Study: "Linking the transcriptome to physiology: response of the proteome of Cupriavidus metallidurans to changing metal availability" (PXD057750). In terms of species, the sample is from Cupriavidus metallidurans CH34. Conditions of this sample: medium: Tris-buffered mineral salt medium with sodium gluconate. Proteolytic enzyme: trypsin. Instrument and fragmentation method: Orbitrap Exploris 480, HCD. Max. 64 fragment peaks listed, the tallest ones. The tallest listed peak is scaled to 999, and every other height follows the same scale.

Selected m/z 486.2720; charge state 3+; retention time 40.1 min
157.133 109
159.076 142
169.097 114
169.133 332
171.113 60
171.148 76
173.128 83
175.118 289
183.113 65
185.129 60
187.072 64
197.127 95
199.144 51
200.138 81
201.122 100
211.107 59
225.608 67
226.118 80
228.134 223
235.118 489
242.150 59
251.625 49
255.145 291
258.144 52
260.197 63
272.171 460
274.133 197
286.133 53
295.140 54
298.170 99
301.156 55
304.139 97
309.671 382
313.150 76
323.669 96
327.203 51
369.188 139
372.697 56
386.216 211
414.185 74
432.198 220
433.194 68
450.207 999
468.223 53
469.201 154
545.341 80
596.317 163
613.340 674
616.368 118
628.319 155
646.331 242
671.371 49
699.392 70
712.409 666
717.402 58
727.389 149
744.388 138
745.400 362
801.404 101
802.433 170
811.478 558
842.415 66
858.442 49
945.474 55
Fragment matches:
169.13,PV-CO internal
171.15,VV-CO internal
175.12,y1+
197.13,PV internal
199.14,VV internal
200.14,VQ-CO internal
225.61,b4++
226.12,QP internal
228.13,VQ internal
235.12,b2+
255.15,y2-NH3+
272.17,y2+
274.13,b5++
295.14,PSQ-H2O internal
304.14,b3-H2O+
313.15,PSQ internal
323.67,b6++
327.20,VVQ internal
369.19,y3-NH3+
386.22,y3+
432.20,b4-H2O+
450.21,b4+
596.32,y5-NH3+
613.34,y5+
628.32,b6-H2O+
646.33,b6+
712.41,y6+
717.40,a7+
727.39,b7-H2O+
745.40,b7+
811.48,y7+
Top hit: HPSQPVVVQVNPR
Confidence: near certain, 99%
Competing matches: none found
Modified residues: none
Formula: C64H105N21O18
Precursor error: -0.3 ppm
Cleavages seen: 9 of 12
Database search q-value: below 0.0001
Protein match: 5'-nucleotidase SurE (surE, Q1LLH9)
Location: 185-197